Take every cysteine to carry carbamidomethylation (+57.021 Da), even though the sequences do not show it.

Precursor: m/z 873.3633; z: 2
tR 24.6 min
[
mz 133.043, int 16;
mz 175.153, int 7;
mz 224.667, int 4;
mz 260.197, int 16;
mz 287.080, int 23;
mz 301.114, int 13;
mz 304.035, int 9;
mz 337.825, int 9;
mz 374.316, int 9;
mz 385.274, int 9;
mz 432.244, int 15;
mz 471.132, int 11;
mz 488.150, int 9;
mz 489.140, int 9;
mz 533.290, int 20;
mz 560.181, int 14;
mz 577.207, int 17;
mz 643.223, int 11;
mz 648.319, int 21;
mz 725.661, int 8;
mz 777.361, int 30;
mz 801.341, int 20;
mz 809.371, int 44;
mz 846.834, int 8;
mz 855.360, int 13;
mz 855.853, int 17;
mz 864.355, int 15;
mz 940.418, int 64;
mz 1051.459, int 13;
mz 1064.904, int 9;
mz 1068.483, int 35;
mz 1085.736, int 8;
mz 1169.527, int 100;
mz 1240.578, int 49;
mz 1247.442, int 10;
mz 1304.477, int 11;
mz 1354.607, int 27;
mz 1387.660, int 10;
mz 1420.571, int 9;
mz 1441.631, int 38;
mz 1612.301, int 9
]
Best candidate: GSCSNATQYEDTGDLK
P(correct): 0.99
PTMs: only the fixed ones | Order not fixed by the main ion series: G1-S2, G13-D14, L15-K16
Peak labels:
m/z 260.197: y2+
m/z 432.244: y4+
m/z 533.290: y5+
m/z 648.319: y6+
m/z 777.361: y7+
m/z 940.418: y8+
m/z 1068.483: y9+
m/z 1169.527: y10+
m/z 1240.578: y11+
m/z 1354.607: y12+
m/z 1441.631: y13+
m/z 801.341: y14++
m/z 577.207: b6+
m/z 1051.459: y9-NH3+
m/z 287.080: b3-H2O+
m/z 488.150: b5-H2O+
m/z 489.140: b5-NH3+
m/z 560.181: b6-NH3+
m/z 864.355: parent-H2O++
m/z 133.043: immonium C(cam)

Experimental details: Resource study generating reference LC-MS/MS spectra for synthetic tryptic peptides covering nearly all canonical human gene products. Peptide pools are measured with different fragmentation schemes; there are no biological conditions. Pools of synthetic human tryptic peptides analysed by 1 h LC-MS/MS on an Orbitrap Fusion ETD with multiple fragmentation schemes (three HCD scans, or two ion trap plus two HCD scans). The sample: run type: standard. The fragmentation method was HCD. Origin: chemical peptide synthesis.